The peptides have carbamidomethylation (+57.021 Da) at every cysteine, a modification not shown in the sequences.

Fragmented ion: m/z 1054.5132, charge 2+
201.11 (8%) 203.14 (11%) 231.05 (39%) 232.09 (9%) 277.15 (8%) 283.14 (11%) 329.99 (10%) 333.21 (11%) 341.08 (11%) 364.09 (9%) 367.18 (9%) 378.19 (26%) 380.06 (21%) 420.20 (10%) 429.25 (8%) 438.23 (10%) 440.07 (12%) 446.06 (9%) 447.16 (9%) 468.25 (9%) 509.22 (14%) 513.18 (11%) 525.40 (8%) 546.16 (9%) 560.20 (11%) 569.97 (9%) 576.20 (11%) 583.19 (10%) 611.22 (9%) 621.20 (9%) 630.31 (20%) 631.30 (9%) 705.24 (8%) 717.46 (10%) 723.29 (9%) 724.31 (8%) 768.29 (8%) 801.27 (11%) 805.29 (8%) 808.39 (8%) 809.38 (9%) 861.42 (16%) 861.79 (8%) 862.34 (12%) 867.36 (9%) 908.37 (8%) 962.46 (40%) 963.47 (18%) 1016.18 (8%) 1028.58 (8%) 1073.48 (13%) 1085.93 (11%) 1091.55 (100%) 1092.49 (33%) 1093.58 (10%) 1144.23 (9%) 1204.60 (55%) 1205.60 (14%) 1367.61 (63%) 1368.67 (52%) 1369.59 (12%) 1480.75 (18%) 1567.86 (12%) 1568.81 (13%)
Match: TEFYSIYIETGSSPLSGTR
Conf.: very high, 99%
Modifications: none | Formula: C94H142N22O33 | Error: +0.4 ppm | Intensity explained: 61% | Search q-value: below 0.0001 | Precursor neutral mass: 2107.012 Da | Residues the ladder does not order: T1-E2, G11-S12, P14-L15, G17-R19
Peak labels: 203.14 (a2), 231.05 (b2), 333.21 (y3), 378.19 (b3), 420.20 (y4), 513.18 (a4), 546.16 (y11++), 630.31 (y6), 631.30 (y6 isotope), 717.46 (y7), 723.29 (b6-H2O), 861.42 (y9), 962.46 (y10), 963.47 (y10 isotope), 1073.48 (y11-H2O), 1091.55 (y11), 1092.49 (y11 isotope), 1204.60 (y12), 1205.60 (y12 isotope), 1367.61 (y13), 1368.67 (y13 isotope), 1480.75 (y14), 1567.86 (y15), 1568.81 (y15 isotope)

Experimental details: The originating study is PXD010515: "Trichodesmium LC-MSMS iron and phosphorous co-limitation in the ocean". Sample from Trichodesmium erythraeum IMS101. Digested with trypsin. The measurements were made on Orbitrap Fusion. Fragment m/z values are accurate only to about 0.5.